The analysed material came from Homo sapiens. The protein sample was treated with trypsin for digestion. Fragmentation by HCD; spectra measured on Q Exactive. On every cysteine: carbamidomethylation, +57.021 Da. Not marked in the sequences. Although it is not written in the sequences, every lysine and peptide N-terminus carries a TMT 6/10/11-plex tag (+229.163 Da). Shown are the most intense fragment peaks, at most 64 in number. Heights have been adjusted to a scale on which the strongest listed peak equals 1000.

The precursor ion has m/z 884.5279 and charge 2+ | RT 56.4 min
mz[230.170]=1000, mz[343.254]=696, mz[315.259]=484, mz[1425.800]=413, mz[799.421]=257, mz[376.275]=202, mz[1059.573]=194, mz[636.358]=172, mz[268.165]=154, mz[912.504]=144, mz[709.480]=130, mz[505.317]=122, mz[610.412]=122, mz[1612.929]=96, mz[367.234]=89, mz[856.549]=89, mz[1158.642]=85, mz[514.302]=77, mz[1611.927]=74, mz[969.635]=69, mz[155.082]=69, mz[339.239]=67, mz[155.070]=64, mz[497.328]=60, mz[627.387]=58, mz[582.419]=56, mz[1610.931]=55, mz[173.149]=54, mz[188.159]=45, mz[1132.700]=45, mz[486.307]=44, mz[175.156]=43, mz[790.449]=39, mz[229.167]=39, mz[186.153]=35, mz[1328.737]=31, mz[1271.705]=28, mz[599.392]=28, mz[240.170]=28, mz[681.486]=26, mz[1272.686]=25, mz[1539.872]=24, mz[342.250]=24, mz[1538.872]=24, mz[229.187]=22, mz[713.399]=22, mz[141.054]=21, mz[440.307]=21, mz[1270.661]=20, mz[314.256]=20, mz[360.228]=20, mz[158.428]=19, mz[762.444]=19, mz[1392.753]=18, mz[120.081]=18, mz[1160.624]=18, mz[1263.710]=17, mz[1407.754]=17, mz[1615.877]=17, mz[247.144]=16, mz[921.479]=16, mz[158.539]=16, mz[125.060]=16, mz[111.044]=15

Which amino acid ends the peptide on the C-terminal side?
The residue is lysine (K).

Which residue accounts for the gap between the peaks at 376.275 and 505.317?
Here the gap is 129.042, a match for glutamate (E) with its residue mass of 129.043.

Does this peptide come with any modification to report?
No, none.

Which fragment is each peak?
{"230.170": "tag ion", "343.254": "b1", "315.259": "a1", "1425.800": "y10", "799.421": "y4", "376.275": "y1", "1059.573": "y6", "636.358": "y3", "268.165": "int. PGL", "912.504": "y5", "709.480": "b5", "505.317": "y2", "610.412": "b4", "367.234": "int. PGLV", "856.549": "b6", "1158.642": "y7", "514.302": "int. PGLVF", "969.635": "b7", "155.082": "int. PG", "497.328": "b3", "627.387": "int. PGLVFL", "582.419": "a4", "1132.700": "b8", "1328.737": "y9", "681.486": "a5", "713.399": "y10++", "440.307": "b2", "360.228": "int. LVF", "120.081": "immonium F", "247.144": "int. VF"}

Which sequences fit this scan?
LPGLVFLYMEK
ID confidence: secure
Alternatives: none in contention

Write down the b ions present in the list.
b1, b2, b3, b4, b5, b6, b7 and b8.

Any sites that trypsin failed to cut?
Count: 0.

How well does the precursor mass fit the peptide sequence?
By calculation the m/z is 884.5278, which means an error of +0.1 ppm.

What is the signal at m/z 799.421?
The peak at m/z 799.421 comes from y4, that is, the last 4 residues (YMEK), charge 1+.